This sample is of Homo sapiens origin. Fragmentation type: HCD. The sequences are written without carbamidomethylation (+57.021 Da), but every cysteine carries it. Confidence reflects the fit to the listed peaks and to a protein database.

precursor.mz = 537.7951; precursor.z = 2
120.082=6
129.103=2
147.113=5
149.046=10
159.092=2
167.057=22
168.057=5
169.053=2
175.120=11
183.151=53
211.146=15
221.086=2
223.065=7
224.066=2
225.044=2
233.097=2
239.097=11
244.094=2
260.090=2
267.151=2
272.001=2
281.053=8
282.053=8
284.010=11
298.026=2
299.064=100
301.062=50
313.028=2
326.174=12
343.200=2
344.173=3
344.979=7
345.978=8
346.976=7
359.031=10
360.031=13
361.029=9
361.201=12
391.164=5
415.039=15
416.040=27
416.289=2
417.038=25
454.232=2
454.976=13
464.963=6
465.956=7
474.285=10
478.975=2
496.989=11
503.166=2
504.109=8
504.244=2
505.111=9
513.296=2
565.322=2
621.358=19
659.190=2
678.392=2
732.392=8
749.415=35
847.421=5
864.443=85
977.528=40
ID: PLDQFLWR
Est. probability: 0.99
Formula: C52H75N13O12
Precursor mass error: +9.1 ppm
Intensity explained: 42%
Taxon: Homo sapiens
Observed mass: 1073.576 Da
Residues whose order the peaks leave open: none
What each peak is: y6 864.443, a2 183.151, y7 977.528, y5 749.415, y4 621.358, b2 211.146, y2 361.201, b3 326.174, y1 175.120, y3 474.285, y5-17 732.392, immonium F 120.082, y6-17 847.421, int(DQF) 391.164, y2-17 344.173, b4 454.232, immonium W 159.092, int(DQ) 244.094